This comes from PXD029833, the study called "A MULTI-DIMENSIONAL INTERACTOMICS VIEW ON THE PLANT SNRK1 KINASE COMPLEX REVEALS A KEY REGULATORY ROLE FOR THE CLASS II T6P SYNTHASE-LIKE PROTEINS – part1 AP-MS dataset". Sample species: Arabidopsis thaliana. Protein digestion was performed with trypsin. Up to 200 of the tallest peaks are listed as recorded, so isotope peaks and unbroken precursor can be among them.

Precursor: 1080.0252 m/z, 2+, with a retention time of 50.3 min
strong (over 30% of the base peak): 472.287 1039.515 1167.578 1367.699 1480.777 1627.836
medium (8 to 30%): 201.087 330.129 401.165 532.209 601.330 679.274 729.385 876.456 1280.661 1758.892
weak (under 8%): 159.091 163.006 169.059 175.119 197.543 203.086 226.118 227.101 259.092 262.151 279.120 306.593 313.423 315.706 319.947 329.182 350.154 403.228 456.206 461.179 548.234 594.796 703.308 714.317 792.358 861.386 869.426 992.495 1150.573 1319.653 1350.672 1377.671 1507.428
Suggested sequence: AEEAMFISLQYFQEPISR, high
Chemical formula: C98H147N23O30S; Theoretical neutral mass: 2158.0405 Da; Share of listed intensity explained: 85%; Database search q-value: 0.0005
Annotated peaks:
mz,ion
175.119,y1
201.087,b2
203.086,int(AM)
227.101,int(EP)
259.092,int(EE)
262.151,y2
329.182,int(SLQ)
330.129,b3
350.154,int(AMF)
401.165,b4
472.287,y4
532.209,b5
601.330,y5
679.274,b6
729.385,y6
792.358,b7
861.386,b8-H2O
876.456,y7
1039.515,y8
1167.578,y9
1280.661,y10
1350.672,y11-NH3
1367.699,y11
1480.777,y12
1627.836,y13
1758.892,y14